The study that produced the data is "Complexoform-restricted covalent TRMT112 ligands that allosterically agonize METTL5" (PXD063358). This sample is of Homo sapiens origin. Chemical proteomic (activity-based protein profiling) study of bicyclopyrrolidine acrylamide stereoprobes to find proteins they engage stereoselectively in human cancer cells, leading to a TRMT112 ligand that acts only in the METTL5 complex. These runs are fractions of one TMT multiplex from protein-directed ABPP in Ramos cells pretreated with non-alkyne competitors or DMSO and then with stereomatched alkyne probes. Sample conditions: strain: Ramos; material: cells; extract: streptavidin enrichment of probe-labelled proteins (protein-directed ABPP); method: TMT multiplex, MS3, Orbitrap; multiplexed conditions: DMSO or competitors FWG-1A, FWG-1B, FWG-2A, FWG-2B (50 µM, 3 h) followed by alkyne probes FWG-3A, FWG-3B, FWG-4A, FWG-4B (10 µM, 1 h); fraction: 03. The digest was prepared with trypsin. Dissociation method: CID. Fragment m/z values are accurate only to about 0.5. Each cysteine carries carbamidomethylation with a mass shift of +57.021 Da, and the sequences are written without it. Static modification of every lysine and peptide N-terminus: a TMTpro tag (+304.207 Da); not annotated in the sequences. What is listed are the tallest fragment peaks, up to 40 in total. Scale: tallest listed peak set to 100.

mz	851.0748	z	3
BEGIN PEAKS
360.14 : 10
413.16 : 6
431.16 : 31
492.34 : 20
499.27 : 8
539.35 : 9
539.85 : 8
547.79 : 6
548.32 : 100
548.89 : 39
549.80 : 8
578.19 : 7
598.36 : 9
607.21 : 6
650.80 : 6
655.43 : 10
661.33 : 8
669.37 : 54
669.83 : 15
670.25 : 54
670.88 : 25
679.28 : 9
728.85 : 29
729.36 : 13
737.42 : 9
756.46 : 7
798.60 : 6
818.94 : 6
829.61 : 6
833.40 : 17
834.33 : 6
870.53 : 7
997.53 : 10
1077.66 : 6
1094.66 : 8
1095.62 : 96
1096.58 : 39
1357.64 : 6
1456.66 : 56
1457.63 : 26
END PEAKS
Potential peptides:
  SESEMETDSGVPQNTGM[Oxidation]K - 0.99
Theoretical neutral mass: 2550.2075 Da; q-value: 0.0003; Source protein: La-related protein 7 (LARP7, Q4G0J3); Taxon: Homo sapiens; Measured neutral mass: 2550.203 Da
Ions assigned: 548.32 y7++, 598.36 y2, 650.80 b9++, 655.43 y3, 669.37 y10++, 679.28 b10++, 728.85 b11++, 737.42 b4, 756.46 y4, 833.40 y13-H2O++, 870.53 y5, 997.53 b6, 1077.66 y7-H2O, 1095.62 y7, 1096.58 y7 isotope, 1357.64 b10, 1456.66 b11, 1457.63 b11 isotope